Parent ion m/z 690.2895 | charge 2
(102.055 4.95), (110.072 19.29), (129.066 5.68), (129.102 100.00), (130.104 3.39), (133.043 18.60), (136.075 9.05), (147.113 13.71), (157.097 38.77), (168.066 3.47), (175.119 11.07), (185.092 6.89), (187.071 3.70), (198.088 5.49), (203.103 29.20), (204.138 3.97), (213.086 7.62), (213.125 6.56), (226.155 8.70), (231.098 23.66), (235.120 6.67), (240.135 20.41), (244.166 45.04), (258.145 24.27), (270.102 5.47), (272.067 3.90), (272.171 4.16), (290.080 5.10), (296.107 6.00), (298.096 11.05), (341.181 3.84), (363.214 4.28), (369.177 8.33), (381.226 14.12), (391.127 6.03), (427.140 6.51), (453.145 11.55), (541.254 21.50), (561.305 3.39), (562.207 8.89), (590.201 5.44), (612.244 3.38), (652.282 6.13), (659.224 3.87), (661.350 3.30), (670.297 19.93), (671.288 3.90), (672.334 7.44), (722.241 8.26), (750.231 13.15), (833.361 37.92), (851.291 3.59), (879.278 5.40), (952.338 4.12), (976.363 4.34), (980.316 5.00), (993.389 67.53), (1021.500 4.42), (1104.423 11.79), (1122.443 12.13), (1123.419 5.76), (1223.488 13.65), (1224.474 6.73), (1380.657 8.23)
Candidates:
1) GVTEC[+57.0215]YEC[+57.0215]HPK [confident, 99%]
Calculated mass: 1378.5646 Da; Mass error: -0.1 ppm; Protein: SUMO-activating enzyme subunit 2 (Uba2, B1WC32); Observed mass: 1378.564 Da
Peak identities: a2 (129.102); y7 (993.389); y2 (244.166); b2 (157.097); y6 (833.361); int. TE-28 (203.103); b3 (258.145); int. TE (231.098); y4 (541.254); b3-18 (240.135); y5 (670.297); immonium H (110.072); immonium C(cam) (133.043); y3 (381.226); y1 (147.113); y9 (1223.488); y8 (1122.443); y8-18 (1104.423); int. EC[+57.0215]Y (453.145); int. C[+57.0215]H (298.096); immonium Y (136.075); y2-18 (226.155); b4-18 (369.177); int. TE-18 (213.086); int. HP (235.120); int. EC[+57.0215]H (427.140); y5-18 (652.282); int. TEC[+57.0215] (391.127); int. C[+57.0215]H-28 (270.102); int. YEC[+57.0215]H (590.201); int. EC[+57.0215] (290.080); immonium E (102.055); y7-17 (976.363); y3-18 (363.214); int. EC[+57.0215]-18 (272.067); a2+i (130.104); y9(2+) (612.244)

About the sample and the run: Organism of origin: Rattus norvegicus. Recorded for this sample: material: primary hippocampal neurons, immunoprecipitate; time: 10 days in vitro. The enzyme used for digestion was trypsin. Data were collected on Q Exactive HF-X. Fragment m/z values are singly charged equivalents where a charge could be assigned, and as recorded otherwise.